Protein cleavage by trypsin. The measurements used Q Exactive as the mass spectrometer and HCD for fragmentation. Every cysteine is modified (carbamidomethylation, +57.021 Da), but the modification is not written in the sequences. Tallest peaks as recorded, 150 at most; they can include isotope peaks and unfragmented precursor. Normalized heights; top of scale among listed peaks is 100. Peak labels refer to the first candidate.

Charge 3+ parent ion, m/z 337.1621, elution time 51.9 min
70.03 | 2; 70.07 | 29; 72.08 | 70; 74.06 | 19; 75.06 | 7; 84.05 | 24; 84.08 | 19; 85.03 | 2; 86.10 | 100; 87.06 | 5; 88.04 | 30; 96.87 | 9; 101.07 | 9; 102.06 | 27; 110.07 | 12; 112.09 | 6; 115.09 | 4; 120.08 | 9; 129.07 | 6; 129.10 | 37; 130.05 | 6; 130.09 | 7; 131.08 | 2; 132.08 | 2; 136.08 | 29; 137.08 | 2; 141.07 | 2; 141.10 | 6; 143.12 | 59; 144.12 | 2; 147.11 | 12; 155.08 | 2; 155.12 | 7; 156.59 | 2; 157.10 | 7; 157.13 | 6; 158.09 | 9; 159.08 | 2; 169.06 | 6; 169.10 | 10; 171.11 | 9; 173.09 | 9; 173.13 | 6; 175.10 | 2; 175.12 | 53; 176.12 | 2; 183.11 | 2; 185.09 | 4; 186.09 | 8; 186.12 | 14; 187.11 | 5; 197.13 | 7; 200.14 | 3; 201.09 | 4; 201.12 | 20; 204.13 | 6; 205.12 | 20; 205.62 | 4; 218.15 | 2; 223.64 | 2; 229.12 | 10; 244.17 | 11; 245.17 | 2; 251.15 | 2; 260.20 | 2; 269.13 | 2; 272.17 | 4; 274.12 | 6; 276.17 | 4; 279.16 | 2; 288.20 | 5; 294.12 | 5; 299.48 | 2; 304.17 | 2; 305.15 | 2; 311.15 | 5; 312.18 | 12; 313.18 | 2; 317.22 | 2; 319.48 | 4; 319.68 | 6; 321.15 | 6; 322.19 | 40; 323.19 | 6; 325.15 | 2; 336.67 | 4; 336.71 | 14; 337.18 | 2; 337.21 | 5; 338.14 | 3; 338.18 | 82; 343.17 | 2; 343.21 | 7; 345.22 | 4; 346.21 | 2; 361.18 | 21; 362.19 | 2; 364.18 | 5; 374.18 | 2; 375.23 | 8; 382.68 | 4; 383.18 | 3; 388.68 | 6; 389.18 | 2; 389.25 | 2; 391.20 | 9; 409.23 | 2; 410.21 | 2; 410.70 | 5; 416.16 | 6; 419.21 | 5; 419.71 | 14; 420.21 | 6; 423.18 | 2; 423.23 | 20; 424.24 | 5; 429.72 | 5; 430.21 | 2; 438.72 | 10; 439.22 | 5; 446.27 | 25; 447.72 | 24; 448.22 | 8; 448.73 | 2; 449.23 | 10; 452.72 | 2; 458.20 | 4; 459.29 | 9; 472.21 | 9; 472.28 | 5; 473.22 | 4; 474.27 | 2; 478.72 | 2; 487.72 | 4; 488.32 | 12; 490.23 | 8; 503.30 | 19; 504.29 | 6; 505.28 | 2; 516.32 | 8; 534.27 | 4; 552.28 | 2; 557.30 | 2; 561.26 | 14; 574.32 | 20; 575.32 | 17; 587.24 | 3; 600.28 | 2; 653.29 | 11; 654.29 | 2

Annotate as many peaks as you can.
* 74.06 = Imm-T
* 84.05 = Imm-E-H2O
* 88.04 = a1
* 102.06 = Imm-E
* 112.09 = Imm-R-NH3
* 120.08 = Imm-F
* 158.09 = y1-NH3
* 175.12 = y1
* 176.12 = y1 M+1
* 311.15 = b3-H2O
* 322.19 = y2
* 323.19 = y2 M+1
* 410.21 = y6-H2O++
* 410.70 = y6-NH3++
* 419.21 = y6++
* 423.23 = y3
* 424.24 = y3 M+1
* 430.21 = a4
* 438.72 = y7-H2O++
* 439.22 = y7-H2O++ M+1
* 447.72 = y7++
* 448.22 = y7++ M+1
* 448.73 = y7++ M+2
* 458.20 = b4
* 534.27 = y4-H2O
* 552.28 = y4
* 587.24 = b5

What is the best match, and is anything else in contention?
DGREETFR, 0.99

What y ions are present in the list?
y1, y2, y3, y4, y6 and y7.

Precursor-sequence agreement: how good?
Referenced to the computed m/z of 337.1614, the error is +2.0 ppm.

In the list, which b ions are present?
b4 and b5.

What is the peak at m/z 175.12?
Ion y1 is the peak at m/z 175.12: the last residue (R), charge 1+.